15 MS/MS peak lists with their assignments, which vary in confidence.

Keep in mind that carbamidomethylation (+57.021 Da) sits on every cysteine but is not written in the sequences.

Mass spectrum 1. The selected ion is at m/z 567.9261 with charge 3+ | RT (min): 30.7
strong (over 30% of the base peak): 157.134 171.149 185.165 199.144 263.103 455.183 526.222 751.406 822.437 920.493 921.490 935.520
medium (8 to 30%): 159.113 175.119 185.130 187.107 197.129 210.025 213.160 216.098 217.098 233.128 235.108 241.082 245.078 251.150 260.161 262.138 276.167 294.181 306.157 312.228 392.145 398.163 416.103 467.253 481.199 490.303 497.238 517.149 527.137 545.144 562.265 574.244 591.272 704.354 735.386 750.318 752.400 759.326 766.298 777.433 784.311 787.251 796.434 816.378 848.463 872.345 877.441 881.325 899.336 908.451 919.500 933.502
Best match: none found
Measured neutral mass: 1700.756 Da

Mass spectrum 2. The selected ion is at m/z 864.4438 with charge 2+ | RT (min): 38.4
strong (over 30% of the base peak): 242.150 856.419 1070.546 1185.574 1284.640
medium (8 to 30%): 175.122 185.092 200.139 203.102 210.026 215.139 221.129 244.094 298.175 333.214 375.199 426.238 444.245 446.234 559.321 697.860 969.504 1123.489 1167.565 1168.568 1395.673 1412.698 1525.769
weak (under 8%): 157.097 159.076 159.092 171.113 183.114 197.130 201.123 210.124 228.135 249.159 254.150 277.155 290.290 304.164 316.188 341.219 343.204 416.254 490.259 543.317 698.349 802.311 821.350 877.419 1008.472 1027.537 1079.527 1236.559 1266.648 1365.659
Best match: TTLQVDTLN(-nh3)AELAAER [moderate, 70%]
Measured neutral mass: 1726.873 Da
Peak annotations:
  175.122 y1
  185.092 b2-H2O
  197.130 internal TL-H2O
  200.139 internal QV-CO
  203.102 b2
  215.139 internal TL
  228.135 internal QV
  242.150 internal LQ
  298.175 b3-H2O
  304.164 y2
  316.188 b3
  341.219 internal LQV
  375.199 y3
  416.254 a4
  426.238 b4-H2O
  444.245 b4
  446.234 y4
  543.317 b5
  559.321 y5
  697.860 y13-H2O 2+
  698.349 y13-NH3 2+
  856.419 y8
  969.504 b9
  1070.546 y10
  1167.565 y11-H2O
  1168.568 y11-NH3
  1185.574 y11
  1266.648 y12-H2O
  1284.640 y12
  1395.673 y13-NH3
  1412.698 y13
  1525.769 y14

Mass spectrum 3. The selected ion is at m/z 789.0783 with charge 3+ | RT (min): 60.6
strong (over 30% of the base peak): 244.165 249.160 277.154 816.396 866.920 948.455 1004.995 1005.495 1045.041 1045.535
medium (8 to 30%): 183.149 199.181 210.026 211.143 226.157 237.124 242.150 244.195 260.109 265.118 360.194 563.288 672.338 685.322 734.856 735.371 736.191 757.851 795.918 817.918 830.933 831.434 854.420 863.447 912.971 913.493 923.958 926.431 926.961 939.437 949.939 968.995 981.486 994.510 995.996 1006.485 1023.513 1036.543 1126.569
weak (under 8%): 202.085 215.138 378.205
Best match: IYTYVANILIAVNPYFDIPK + a calcium ion in place of two protons (+37.947 Da) (site open) [very weak, 30%]
Measured neutral mass: 2364.213 Da
Peak annotations:
  226.157 y2-H2O
  244.165 y2
  249.160 a2
  277.154 b2
  360.194 b3-H2O
  378.205 b3
  863.447 y15 2+
  912.971 y16 2+
  994.510 y17 2+
  1045.041 y18 2+
  1045.535 y18 2+ 13C
  1126.569 y19 2+

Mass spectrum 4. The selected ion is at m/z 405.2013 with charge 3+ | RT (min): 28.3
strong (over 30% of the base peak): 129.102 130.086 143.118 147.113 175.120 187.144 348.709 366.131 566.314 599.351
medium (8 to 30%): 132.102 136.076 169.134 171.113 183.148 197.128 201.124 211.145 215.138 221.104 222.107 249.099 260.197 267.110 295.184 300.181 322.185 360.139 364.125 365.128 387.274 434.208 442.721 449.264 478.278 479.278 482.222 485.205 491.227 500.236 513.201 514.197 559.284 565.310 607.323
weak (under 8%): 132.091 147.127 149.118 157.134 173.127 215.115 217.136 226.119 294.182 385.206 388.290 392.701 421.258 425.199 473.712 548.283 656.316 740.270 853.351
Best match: TIDDLEDKLK plus an aluminium ion in place of three protons (+23.958 Da), site not determined [strong, 90%]
Measured neutral mass: 1212.582 Da
Peak annotations:
  129.102 y1-H2O
  130.086 y1-NH3
  147.113 y1
  187.144 a2
  197.128 b2-H2O
  215.138 b2
  260.197 y2
  385.206 y6 2+
  388.290 y3
  434.208 y7-NH3 2+
  442.721 y7 2+
  491.227 y8-H2O 2+
  500.236 y8 2+
  656.316 y5

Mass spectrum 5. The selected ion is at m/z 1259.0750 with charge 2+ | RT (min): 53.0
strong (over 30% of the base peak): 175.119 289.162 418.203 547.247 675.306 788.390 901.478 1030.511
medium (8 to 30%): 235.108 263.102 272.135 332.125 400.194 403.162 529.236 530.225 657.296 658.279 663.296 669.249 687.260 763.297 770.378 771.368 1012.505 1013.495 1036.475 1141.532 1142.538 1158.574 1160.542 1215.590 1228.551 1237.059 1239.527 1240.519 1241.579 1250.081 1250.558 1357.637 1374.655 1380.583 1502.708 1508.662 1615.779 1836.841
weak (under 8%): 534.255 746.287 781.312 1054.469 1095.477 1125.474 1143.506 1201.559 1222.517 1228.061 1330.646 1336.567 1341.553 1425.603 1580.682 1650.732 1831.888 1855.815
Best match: DFSALESQLQDTQELLQEENR, carrying an aluminium ion in place of three protons (+23.958 Da) at an undetermined site [strong, 90%]
Measured neutral mass: 2516.135 Da
Peak annotations:
  175.119 y1
  235.108 a2
  263.102 b2
  272.135 y2-NH3
  289.162 y2
  332.125 b3-H2O
  400.194 y3-H2O
  403.162 b4-H2O
  418.203 y3
  529.236 y4-H2O
  530.225 y4-NH3
  534.255 b5
  547.247 y4
  657.296 y5-H2O
  658.279 y5-NH3
  669.249 b6-H2O
  675.306 y5
  687.260 b6
  770.378 y6-H2O
  771.368 y6-NH3
  788.390 y6
  901.478 y7
  1012.505 y8-H2O
  1013.495 y8-NH3
  1030.511 y8
  1125.474 b10-H2O
  1158.574 y9
  1201.559 y20 2+
  1250.558 parent-NH3 2+
  1341.553 b12-H2O
  1374.655 y11
  1502.708 y12
  1615.779 y13

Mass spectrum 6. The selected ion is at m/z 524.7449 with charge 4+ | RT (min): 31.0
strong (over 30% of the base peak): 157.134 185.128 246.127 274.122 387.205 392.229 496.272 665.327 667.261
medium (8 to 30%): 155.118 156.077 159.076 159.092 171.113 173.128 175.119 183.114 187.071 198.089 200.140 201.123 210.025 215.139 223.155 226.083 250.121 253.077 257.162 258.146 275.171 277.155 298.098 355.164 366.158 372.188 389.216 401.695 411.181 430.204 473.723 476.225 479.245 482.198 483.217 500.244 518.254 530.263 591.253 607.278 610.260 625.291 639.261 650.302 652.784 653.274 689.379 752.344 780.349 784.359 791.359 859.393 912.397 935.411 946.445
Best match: LAASGEGGLQELSGHFENQK plus an aluminium ion in place of three protons (+23.958 Da), site not determined [strong, 90%]
Measured neutral mass: 2094.950 Da
Peak annotations:
  157.134 a2
  159.076 internal AS
  171.113 internal GL
  173.128 internal LS-CO
  183.114 internal LS-H2O
  185.128 b2
  201.123 internal LS
  257.162 y2-H2O
  258.146 y2-NH3
  275.171 y2
  372.188 y3-NH3
  389.216 y3
  401.695 y6 2+
  430.204 y7 2+
  473.723 y8 2+
  500.244 y4-H2O
  518.254 y4
  530.263 y9 2+
  650.302 y11-NH3 2+
  665.327 y5
  667.261 b8
  780.349 b9
  784.359 y6-H2O
  859.393 y7
  912.397 y17-NH3 2+
  946.445 y8

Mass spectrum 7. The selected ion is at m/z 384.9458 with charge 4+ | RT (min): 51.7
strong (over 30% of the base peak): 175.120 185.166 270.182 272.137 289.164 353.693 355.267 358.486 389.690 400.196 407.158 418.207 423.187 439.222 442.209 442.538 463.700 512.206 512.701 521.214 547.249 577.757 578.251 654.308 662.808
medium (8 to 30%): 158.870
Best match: LVGILDILDEENR plus a calcium ion in place of two protons (+37.947 Da), site not determined [strong, 90%]
Measured neutral mass: 1535.754 Da
Peak annotations:
  175.120 y1
  185.166 a2
  270.182 b3
  272.137 y2-NH3
  289.164 y2
  400.196 y3-H2O
  407.158 y6 2+
  418.207 y3
  463.700 y7 2+
  512.206 y8-H2O 2+
  512.701 y8-NH3 2+
  521.214 y8 2+
  547.249 y4
  577.757 y9 2+
  662.808 y11 2+

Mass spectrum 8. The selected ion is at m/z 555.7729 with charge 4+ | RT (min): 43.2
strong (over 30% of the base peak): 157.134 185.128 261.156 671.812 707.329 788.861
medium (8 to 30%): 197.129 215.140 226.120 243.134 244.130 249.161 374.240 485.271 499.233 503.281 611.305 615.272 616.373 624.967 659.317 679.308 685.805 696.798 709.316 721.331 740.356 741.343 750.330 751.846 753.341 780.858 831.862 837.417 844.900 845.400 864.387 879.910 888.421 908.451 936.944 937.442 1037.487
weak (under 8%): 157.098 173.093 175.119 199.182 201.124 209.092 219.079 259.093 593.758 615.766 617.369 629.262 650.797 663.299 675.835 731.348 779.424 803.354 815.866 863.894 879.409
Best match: unknown
Measured neutral mass: 2219.062 Da

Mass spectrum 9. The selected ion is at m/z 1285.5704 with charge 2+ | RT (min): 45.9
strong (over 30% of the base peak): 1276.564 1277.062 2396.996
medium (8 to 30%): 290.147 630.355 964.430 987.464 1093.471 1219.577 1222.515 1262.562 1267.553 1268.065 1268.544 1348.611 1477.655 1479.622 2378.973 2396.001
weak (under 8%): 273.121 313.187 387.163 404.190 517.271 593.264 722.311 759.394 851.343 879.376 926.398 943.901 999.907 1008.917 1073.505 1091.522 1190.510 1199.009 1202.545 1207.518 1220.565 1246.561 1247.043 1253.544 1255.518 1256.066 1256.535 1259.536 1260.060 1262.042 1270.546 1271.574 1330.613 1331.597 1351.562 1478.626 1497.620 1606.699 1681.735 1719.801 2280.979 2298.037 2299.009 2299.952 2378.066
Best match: IAQLEEELEEEQSNMELLNDR, carrying a potassium ion in place of a proton (+37.956 Da) at an undetermined site [strong, 90%]
Measured neutral mass: 2569.126 Da
Peak annotations:
  273.121 y2-NH3
  290.147 y2
  313.187 b3
  387.163 y3-NH3
  404.190 y3
  517.271 y4
  593.264 b5
  630.355 y5
  722.311 b6
  759.394 y6
  851.343 b7
  964.430 b8
  987.464 y8-NH3
  1073.505 y9-H2O
  1091.522 y9
  1093.471 b9
  1202.545 y10-NH3
  1219.577 y10
  1222.515 b10
  1276.564 parent-H2O 2+
  1277.062 parent-NH3 2+
  1330.613 y11-H2O
  1331.597 y11-NH3
  1348.611 y11
  1351.562 b11
  1477.655 y12
  1479.622 b12
  1606.699 y13
  1719.801 y14
  2280.979 b19
  2378.973 b20-NH3
  2396.001 b20
  2396.996 b20 13C

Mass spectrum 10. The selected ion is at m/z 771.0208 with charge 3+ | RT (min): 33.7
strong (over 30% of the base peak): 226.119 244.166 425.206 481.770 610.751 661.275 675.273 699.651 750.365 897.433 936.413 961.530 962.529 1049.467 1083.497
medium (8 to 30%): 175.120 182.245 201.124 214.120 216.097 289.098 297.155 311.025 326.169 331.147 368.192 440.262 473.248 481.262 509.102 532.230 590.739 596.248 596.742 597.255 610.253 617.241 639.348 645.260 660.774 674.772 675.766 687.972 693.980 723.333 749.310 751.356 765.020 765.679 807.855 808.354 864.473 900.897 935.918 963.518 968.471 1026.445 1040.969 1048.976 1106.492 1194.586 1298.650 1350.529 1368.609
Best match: AAAPQAWAGPM(ox)EEPPQAQAPPR plus an aluminium ion in place of three protons (+23.958 Da), site not determined [weak, 40%]
Measured neutral mass: 2310.041 Da
Peak annotations:
  175.120 y1
  214.120 b3
  226.119 internal AGP
  297.155 internal APQ
  368.192 internal AAPQ
  440.262 y4
  481.262 y9 2+
  639.348 y6
  750.365 b8-NH3
  765.020 parent-H2O 3+
  808.354 y15 2+
  864.473 y8
  961.530 y9
  962.529 y9 13C
  1040.969 y19-NH3 2+
  1049.467 y19 2+
  1350.529 b13

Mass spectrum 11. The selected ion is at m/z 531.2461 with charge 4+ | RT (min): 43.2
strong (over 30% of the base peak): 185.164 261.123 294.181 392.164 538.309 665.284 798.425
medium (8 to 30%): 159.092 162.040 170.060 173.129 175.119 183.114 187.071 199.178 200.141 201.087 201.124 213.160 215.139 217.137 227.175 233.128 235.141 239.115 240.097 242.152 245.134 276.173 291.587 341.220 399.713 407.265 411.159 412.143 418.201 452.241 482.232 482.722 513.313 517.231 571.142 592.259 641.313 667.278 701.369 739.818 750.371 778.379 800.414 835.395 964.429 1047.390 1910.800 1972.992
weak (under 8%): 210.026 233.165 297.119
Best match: VLQQGDIGECAEPYMIFK with an aluminium ion in place of three protons (+23.958 Da); the site is not settled [strong, 90%]
Measured neutral mass: 2120.955 Da
Peak annotations:
  185.164 a2
  187.071 internal GE
  201.087 internal AE
  213.160 b2
  217.137 internal MI-CO
  233.128 internal PY-CO
  242.152 internal LQ
  245.134 internal MI
  261.123 internal PY
  276.173 y2-H2O
  294.181 y2
  341.220 b3
  392.164 internal PYM
  399.713 y6 2+
  407.265 y3
  538.309 y4
  665.284 b6
  701.369 y5
  750.371 a7
  778.379 b7
  798.425 y6
  835.395 b8
  964.429 b9

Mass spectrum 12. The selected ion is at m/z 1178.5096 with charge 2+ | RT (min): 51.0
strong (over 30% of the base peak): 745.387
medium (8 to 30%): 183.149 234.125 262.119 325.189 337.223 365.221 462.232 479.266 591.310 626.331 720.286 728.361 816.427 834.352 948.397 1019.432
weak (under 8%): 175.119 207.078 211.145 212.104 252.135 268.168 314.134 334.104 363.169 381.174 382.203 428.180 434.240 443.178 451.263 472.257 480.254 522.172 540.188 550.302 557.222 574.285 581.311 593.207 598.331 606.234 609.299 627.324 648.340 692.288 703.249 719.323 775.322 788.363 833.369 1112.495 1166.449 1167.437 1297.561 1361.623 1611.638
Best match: NPTDEYLDAMM(ox)NEAPGPINFT [weak, 55%]; or NPTDEYLDAM(ox)MNEAPGPINFT [weak, 45%]
Measured neutral mass: 2355.005 Da
Peak annotations, taking the likeliest candidate:
  183.149 internal PI-CO
  211.145 internal PI
  212.104 b2
  234.125 internal NF-CO
  252.135 internal PGP
  262.119 internal NF
  268.168 internal GPI
  314.134 internal PTD
  325.189 internal PIN
  363.169 y3-H2O
  365.221 internal PGPI
  381.174 y3
  428.180 b4
  443.178 internal PTDE
  472.257 internal PINF
  522.172 internal MM(ox)NE
  540.188 b5-NH3
  557.222 b5
  574.285 y5-NH3
  591.310 y5
  626.331 internal PGPINF
  648.340 y6
  692.288 a6
  703.249 b6-NH3
  719.323 internal PTDEYL
  720.286 b6
  728.361 y7-NH3
  745.387 y7
  816.427 y8
  833.369 b7
  948.397 b8
  1019.432 b9
  1611.638 b14

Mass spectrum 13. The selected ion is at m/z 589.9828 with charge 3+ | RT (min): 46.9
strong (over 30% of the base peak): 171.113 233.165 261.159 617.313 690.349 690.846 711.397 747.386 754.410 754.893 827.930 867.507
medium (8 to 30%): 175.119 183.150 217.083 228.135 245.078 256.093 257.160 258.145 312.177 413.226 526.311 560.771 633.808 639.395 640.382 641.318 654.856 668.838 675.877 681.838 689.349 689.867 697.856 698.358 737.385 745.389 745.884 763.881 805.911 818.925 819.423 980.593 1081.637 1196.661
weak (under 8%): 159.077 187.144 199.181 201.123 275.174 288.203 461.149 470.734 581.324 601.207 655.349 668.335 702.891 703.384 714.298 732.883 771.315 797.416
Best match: no confident match
Measured neutral mass: 1766.927 Da

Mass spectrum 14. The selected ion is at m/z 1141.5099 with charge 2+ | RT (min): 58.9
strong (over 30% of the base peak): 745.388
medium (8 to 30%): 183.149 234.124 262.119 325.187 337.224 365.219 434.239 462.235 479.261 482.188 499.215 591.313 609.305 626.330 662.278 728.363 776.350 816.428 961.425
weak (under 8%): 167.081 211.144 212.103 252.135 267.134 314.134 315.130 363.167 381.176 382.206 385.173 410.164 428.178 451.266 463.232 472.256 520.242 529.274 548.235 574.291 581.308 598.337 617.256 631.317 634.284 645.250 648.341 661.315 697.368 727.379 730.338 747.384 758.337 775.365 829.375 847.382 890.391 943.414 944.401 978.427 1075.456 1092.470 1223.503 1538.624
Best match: NPTDAYLDAMMNEAPGPINFT [very strong, 99%]
Precursor error: +0.9 ppm | Measured neutral mass: 2281.005 Da | Cleavage: one end was not made by the enzyme
Peak annotations:
  183.149 internal PI-CO
  211.144 internal PI
  212.103 b2
  234.124 internal NF-CO
  252.135 internal PGP
  262.119 internal NF
  267.134 y2
  314.134 internal PTD
  315.130 internal NEA
  325.187 internal PIN
  363.167 y3-H2O
  365.219 internal PGPI
  381.176 y3
  382.206 internal GPIN
  385.173 internal PTDA
  410.164 b4-H2O
  428.178 b4
  472.256 internal PINF
  479.261 internal PGPIN
  482.188 b5-NH3
  499.215 b5
  548.235 internal PTDAY
  574.291 y5-NH3
  591.313 y5
  626.330 internal PGPINF
  634.284 a6
  645.250 b6-NH3
  648.341 y6
  661.315 internal PTDAYL
  662.278 b6
  727.379 y7-H2O
  728.363 y7-NH3
  745.388 y7
  758.337 b7-NH3
  775.365 b7
  816.428 y8
  890.391 b8
  943.414 b9-H2O
  944.401 b9-NH3
  961.425 b9
  1092.470 b10
  1223.503 b11

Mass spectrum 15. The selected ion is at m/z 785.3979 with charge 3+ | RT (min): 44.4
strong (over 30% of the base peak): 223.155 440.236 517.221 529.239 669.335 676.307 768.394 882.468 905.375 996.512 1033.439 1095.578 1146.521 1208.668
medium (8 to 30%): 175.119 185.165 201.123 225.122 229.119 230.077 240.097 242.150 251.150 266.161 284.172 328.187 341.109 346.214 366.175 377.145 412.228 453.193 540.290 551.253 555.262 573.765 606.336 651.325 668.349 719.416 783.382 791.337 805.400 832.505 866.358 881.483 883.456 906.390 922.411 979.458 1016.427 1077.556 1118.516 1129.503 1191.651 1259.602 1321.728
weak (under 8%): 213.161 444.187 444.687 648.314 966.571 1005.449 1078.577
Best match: HIDYFN(deam)NQIIVDLVEQQHK [strong, 95%]
Precursor error: +0.7 ppm | Measured neutral mass: 2353.172 Da
Peak annotations:
  185.165 internal IV-CO
  201.123 internal ID-CO
  213.161 internal IV
  223.155 a2
  229.119 internal ID
  230.077 internal N(deam)N
  242.150 internal QI
  251.150 b2
  266.161 y2-H2O
  284.172 y2
  328.187 internal IVD
  366.175 b3
  377.145 internal FN(deam)N
  412.228 y3
  444.187 b7-H2O 2+
  444.687 b7-NH3 2+
  453.193 b7 2+
  517.221 b8 2+
  529.239 b4
  540.290 y4
  573.765 b9 2+
  648.314 a5
  651.325 y5-H2O
  669.335 y5
  676.307 b5
  768.394 y6
  791.337 b6
  881.483 y7
  905.375 b7
  996.512 y8
  1005.449 a8
  1033.439 b8
  1077.556 y9-H2O
  1095.578 y9
  1129.503 b9-NH3
  1146.521 b9
  1191.651 y10-NH3
  1208.668 y10
  1259.602 b10
  1321.728 y11

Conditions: Sample from Homo sapiens. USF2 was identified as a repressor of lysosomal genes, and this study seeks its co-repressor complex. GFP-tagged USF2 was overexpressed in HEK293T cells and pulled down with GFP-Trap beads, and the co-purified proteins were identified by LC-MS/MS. Proteins were proteolysed with trypsin. The instrument in this experiment was Orbitrap Exploris 240; ions were fragmented by HCD.